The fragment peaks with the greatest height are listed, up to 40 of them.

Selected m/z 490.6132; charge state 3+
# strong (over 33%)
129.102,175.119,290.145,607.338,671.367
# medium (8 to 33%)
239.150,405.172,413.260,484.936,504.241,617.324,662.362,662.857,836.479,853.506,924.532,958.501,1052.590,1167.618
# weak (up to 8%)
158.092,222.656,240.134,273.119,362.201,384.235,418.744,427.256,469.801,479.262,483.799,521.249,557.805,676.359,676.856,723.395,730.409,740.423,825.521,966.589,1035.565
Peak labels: 158.092 y1-NH3, 175.119 y1, 239.150 b2-H2O, 240.134 b2-NH3, 273.119 y2-NH3, 290.145 y2, 362.201 b6-NH3^2+, 384.235 internal QVR, 405.172 y3, 418.744 b7-NH3^2+, 427.256 b7^2+, 483.799 b8^2+, 484.936 parent-NH3^3+, 504.241 y4, 557.805 y9^2+, 607.338 y10^2+, 617.324 y5, 662.362 y11-H2O^2+, 662.857 y11-NH3^2+, 671.367 y11^2+, 723.395 b6-NH3, 730.409 y6, 740.423 b6, 836.479 b7-NH3, 853.506 b7, 958.501 y8, 966.589 b8
Likeliest peptide: KQVRPMLLVDDR (confidence 0.99)
Mods: none
Calculated monoisotopic mass: 1468.8184 Da
Error: -0.4 ppm
Share of listed intensity explained: 79%
Bond coverage: 10 of 11
Protein's organism: Homo sapiens
Measured neutral mass: 1468.818 Da

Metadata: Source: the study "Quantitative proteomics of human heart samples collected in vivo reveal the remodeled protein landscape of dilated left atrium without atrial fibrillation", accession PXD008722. Sample source (organism): Homo sapiens. Sample details: material: right atrium biopsy; clinical group: mitral valve regurgitation; fraction: 8. Protease for the digest: trypsin. Acquisition: HCD on Q Exactive.